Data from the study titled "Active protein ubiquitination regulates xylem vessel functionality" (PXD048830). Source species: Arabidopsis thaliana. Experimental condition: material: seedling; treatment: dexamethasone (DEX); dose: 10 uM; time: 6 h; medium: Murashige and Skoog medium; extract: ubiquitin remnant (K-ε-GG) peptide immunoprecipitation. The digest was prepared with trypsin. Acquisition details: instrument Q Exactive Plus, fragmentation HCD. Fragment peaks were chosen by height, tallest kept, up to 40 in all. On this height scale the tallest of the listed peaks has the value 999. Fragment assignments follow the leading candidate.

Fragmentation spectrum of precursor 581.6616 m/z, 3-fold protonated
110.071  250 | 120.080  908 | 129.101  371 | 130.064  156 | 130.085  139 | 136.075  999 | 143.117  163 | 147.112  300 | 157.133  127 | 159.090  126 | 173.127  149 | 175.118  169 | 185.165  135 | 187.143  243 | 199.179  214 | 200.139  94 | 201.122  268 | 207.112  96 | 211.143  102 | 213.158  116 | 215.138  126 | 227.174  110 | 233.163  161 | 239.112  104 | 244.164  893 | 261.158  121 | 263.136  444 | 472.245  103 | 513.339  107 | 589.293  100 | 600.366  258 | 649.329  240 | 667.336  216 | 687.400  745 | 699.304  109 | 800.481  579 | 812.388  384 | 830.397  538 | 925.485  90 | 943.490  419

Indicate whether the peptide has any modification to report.
No, none.

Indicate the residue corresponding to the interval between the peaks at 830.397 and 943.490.
The residue mass of leucine or isoleucine (L/I) is 113.084, which matches the gap of 113.093.

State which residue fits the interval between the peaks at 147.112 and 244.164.
The separation is 97.052, consistent with proline (P) at residue mass 97.053.

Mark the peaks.
ion	m/z
y1	147.112
y2	244.164
y5	513.339
y6	600.366
y7	687.400
y8	800.481
b2	239.112
b6	667.336
b7	830.397
b8	943.490
b8++	472.245
y1-H2O	129.101
y1-NH3	130.085
b6-H2O	649.329
b7-H2O	812.388
internal-LS-CO	173.127
internal-LL-CO	199.179
internal-LS	201.122
internal-LP	211.143
internal-LL	227.174
imm H	110.071
imm Y	136.075

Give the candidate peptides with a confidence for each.
THLDLSYLLSSVGLPK (99%)

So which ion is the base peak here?
The ion imm Y gives the peak at m/z 136.075; it corresponds to the immonium ion of tyrosine.

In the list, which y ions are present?
y1, y2, y5, y6, y7 and y8.